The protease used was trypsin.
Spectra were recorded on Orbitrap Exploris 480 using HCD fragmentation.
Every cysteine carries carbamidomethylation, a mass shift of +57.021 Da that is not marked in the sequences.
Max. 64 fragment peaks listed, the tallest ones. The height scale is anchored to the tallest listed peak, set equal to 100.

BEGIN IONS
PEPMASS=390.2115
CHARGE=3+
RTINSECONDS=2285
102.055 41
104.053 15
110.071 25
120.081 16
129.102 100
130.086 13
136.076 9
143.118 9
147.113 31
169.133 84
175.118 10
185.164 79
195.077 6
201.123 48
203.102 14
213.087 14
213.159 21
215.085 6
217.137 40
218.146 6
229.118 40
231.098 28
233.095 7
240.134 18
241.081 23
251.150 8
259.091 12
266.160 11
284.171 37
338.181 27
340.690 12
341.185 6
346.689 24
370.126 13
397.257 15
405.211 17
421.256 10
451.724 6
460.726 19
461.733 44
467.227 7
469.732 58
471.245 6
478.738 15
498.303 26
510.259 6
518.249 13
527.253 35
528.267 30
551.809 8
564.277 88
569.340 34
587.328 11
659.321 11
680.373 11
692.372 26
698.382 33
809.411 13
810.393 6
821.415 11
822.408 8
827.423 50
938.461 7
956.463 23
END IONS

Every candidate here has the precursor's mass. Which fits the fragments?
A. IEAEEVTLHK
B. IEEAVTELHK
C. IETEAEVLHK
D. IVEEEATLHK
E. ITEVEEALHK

D
Tally of matched b and y ions: 5 for A, 4 for B, 4 for C, 12 for D and 4 for E.

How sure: 99%
Peaks accounted for: 102.055 [Imm-E]; 110.071 [Imm-H]; 129.102 [y1-H2O]; 130.086 [y1-NH3]; 147.113 [y1]; 185.164 [a2]; 213.159 [b2]; 266.160 [y2-H2O]; 284.171 [y2]; 340.690 [y6-H2O²⁺]; 341.185 [y6-NH3²⁺]; 397.257 [y3]; 405.211 [y7-H2O²⁺]; 469.732 [y8-H2O²⁺]; 471.245 [b4]; 478.738 [y8²⁺]; 498.303 [y4]; 528.267 [y9²⁺]; 569.340 [y5]; 680.373 [y6-H2O]; 698.382 [y6]; 809.411 [y7-H2O]; 810.393 [y7-NH3]; 827.423 [y7]; 938.461 [y8-H2O]; 956.463 [y8]